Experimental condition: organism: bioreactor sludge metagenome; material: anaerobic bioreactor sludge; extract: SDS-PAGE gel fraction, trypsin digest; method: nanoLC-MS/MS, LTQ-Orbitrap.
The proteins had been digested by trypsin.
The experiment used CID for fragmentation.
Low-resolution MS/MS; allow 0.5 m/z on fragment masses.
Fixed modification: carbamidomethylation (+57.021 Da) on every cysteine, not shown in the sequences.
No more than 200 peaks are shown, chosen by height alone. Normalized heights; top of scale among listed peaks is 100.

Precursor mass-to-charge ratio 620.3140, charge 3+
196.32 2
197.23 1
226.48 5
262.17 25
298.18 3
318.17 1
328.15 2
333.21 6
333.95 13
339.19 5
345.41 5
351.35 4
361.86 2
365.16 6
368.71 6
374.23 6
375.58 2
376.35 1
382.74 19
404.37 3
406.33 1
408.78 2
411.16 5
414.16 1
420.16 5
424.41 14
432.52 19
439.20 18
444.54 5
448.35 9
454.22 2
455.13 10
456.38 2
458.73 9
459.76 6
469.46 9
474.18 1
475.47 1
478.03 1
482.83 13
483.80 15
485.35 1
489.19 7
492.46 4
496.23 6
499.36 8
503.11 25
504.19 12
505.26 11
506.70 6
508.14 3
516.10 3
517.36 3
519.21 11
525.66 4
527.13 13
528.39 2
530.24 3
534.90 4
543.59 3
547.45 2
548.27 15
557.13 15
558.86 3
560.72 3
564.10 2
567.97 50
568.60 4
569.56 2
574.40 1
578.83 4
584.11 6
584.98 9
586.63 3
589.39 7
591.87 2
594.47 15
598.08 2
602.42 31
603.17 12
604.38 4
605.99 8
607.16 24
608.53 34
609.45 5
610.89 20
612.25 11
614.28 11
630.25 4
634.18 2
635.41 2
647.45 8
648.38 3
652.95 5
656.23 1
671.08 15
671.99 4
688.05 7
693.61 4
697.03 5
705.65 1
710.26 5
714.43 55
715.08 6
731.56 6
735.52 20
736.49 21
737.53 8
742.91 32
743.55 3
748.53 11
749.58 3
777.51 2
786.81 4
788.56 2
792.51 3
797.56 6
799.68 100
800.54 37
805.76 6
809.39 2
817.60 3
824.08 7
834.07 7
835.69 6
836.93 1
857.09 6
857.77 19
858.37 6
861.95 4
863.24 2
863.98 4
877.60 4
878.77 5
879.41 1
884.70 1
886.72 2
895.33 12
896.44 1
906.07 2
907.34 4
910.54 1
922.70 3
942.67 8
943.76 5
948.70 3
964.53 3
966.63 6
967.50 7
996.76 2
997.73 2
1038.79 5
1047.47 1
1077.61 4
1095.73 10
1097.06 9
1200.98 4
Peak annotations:
799.68: b16(2+)
714.43: b14(2+)
742.91: b15(2+)
262.17: y2
607.16: b12(2+)
736.49: a8
382.74: b8(2+)
432.52: y4
483.80: y9(2+)
671.08: b13(2+)
594.47: b6
482.83: b10(2+)
895.33: y8
519.21: y5
748.53: y7
1095.73: y10
448.35: b5-H2O or y8(2+)
647.45: y6
966.63: y9
749.58: y7 iso1
964.53: b10
648.38: y6 iso1
896.44: y8 iso1
Suggested sequence: GHITGQAVEAFTQSGIDK (confident)
Mods: none
Chemical formula: C80H127N23O28
Precursor mass error: -1.0 ppm
Intensity explained: 34%
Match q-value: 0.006
Neutral mass: 1857.920 Da
Stretches of unproven order: G1-Q6, A7-V8, D17-K18